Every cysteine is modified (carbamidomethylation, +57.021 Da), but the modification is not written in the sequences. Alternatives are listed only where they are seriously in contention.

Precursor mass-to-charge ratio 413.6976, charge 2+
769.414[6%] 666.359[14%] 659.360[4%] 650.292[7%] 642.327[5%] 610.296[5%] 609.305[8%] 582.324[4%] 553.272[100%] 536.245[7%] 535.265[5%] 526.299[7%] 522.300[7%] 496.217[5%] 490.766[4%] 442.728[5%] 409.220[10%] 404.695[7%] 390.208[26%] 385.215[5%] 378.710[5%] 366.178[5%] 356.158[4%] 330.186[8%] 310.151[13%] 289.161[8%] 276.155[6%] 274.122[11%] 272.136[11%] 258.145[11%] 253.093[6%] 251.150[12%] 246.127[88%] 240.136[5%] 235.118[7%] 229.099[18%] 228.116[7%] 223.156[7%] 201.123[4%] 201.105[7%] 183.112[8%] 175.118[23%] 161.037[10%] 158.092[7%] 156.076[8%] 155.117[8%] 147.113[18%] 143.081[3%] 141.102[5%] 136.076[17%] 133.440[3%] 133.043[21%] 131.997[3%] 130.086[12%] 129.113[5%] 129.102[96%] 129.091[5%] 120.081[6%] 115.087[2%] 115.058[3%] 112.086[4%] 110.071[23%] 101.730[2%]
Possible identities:
1. CIASYGR, 70%
Neutral mass: 825.381 Da
Peaks accounted for:
112.09: imm R-NH3
129.11: imm R
133.04: a1+
136.08: imm Y
158.09: y1-NH3+
175.12: y1+
246.13: a2+
274.12: b2+
404.70: precursor-H2O++
535.27: y5-H2O+
536.25: y5-NH3+
553.27: y5+
666.36: y6+

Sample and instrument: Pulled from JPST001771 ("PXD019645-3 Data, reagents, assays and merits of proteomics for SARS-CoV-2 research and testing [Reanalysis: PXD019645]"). Sample details: material: cells. Digest: trypsin. Instrument = Orbitrap Fusion Lumos.